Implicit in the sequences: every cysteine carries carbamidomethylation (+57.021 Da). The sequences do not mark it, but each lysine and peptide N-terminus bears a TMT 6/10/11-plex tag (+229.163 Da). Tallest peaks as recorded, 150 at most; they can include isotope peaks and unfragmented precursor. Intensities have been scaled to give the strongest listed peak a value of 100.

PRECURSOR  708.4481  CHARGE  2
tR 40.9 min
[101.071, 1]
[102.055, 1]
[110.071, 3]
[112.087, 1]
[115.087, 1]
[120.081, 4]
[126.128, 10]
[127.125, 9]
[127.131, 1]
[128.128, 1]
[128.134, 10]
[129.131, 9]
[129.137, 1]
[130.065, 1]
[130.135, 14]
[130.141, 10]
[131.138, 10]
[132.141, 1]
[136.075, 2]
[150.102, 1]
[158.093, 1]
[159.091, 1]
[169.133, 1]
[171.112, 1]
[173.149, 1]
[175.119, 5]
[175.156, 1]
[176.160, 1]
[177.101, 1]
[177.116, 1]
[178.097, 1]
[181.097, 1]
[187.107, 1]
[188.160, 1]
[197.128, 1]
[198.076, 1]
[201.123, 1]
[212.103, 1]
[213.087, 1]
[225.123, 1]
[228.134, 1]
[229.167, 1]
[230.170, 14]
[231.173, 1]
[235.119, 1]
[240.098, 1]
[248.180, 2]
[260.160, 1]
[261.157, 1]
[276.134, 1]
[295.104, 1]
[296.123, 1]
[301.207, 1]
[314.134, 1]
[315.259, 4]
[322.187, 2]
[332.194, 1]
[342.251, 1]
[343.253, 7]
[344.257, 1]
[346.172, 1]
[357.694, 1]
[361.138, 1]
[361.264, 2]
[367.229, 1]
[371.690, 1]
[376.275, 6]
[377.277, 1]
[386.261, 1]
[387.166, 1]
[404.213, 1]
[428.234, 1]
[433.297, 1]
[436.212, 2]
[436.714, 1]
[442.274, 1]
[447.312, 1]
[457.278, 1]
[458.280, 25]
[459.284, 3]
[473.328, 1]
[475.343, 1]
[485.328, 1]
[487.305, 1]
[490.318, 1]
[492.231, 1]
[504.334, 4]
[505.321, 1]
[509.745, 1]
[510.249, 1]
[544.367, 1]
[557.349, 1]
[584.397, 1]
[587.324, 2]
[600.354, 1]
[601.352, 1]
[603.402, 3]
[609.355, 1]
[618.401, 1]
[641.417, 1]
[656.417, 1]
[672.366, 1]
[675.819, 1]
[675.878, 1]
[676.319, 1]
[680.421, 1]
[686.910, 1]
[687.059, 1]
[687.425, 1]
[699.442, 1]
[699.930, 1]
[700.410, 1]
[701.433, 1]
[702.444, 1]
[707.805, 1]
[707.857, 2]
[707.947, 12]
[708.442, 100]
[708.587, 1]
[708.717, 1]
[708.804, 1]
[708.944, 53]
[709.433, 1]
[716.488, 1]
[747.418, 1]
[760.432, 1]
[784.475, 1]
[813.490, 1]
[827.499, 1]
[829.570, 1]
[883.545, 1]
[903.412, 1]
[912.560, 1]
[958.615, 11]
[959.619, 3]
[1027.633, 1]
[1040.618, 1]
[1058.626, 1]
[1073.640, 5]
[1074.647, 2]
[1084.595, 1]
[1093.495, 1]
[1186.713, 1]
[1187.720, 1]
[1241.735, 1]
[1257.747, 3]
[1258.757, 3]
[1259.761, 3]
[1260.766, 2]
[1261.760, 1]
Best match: IN(+0.98)ELLVQK (near certain)
PTMs: deamidation on N2
Calculated monoisotopic mass: 1414.8801 Da
Bonds covered: 7 of 7
Source protein: uroporphyrinogen-III C-methyltransferase (cobA, A0ABX6NLR4)
Position in protein: 67-74
Stretches of unproven order: none
Explained peaks: 708.442 = precursor^2, 458.280 = b_2, 230.170 = tag ion, 130.135 = reporter ion, 958.615 = y_6, 126.128 = reporter ion, 128.134 = reporter ion, 130.141 = reporter ion, 131.138 = reporter ion, 129.131 = reporter ion, 127.125 = reporter ion, 343.253 = b_1, 376.275 = y_1, 1073.640 = y_7, 504.334 = y_2, 315.259 = a_1, 959.619 = y_6 M+1, 459.284 = b_2 M+1, 603.402 = y_3, 587.324 = b_3, 1074.647 = y_7 M+1, 700.410 = b_4, 829.570 = y_5, 912.560 = b_6, 699.442 = precursor-18^2, 813.490 = b_5, 699.930 = precursor-17^2, 716.488 = y_4, 377.277 = y_1 M+1, 127.131 = reporter ion, 129.137 = reporter ion, 1040.618 = b_7, 231.173 = tag ion M+1, 128.128 = reporter ion, 101.071 = Imm-Q, 228.134 = int. VQ, 102.055 = Imm-E, 344.257 = b_1 M+1, 132.141 = reporter ion M+1, 487.305 = y_2-17

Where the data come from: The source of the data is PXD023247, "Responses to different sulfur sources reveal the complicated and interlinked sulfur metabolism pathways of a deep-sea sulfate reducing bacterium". Source species: Oceanidesulfovibrio marinus. Sample conditions: run type: fraction series; strain: CS1; material: cells. The proteins had been digested by trypsin. Instrument: Q Exactive Plus (fragmentation by HCD).